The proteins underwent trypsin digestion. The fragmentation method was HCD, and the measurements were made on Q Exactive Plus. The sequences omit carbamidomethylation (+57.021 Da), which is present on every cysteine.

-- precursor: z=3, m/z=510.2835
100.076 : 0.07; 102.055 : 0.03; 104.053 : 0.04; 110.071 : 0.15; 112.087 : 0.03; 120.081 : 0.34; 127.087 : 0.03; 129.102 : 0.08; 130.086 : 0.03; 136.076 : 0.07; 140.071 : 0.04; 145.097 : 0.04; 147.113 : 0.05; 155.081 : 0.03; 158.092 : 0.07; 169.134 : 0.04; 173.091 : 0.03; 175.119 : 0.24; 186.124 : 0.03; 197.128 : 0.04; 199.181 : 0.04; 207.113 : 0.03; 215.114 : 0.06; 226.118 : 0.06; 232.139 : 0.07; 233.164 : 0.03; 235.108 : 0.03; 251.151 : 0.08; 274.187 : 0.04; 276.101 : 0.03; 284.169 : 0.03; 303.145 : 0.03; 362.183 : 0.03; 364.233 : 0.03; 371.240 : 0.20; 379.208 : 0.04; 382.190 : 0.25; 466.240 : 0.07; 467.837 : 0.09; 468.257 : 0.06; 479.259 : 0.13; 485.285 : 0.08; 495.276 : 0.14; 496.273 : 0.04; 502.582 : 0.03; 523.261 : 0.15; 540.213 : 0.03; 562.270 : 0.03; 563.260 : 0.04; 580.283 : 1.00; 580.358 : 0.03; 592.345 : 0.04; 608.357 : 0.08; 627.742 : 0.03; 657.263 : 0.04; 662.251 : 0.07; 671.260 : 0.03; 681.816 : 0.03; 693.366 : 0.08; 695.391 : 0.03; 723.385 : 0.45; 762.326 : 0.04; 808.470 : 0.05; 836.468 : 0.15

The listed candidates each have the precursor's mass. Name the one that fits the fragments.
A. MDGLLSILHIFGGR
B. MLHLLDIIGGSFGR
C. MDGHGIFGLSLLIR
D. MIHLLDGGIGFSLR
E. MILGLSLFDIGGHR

The answer is B.

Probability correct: 0.99
Fragment ions: [(175.119, "y1+"), (232.139, "y2+"), (379.208, "y3+"), (466.240, "y4+"), (523.261, "y5+"), (580.283, "y6+"), (693.366, "y7+"), (382.190, "b3+"), (495.276, "b4+"), (608.357, "b5+"), (723.385, "b6+"), (836.468, "b7+"), (158.092, "y1-NH3+"), (215.114, "y2-NH3+"), (362.183, "y3-NH3+"), (562.270, "y6-H2O+"), (563.260, "y6-NH3+"), (695.391, "a6+"), (808.470, "a7+"), (207.113, "internal SF-CO"), (235.108, "internal SF"), (251.151, "internal LH"), (364.233, "internal LHL"), (479.259, "internal HLLD"), (104.053, "imm. M"), (110.071, "imm. H"), (112.087, "imm. R-NH3"), (120.081, "imm. F")]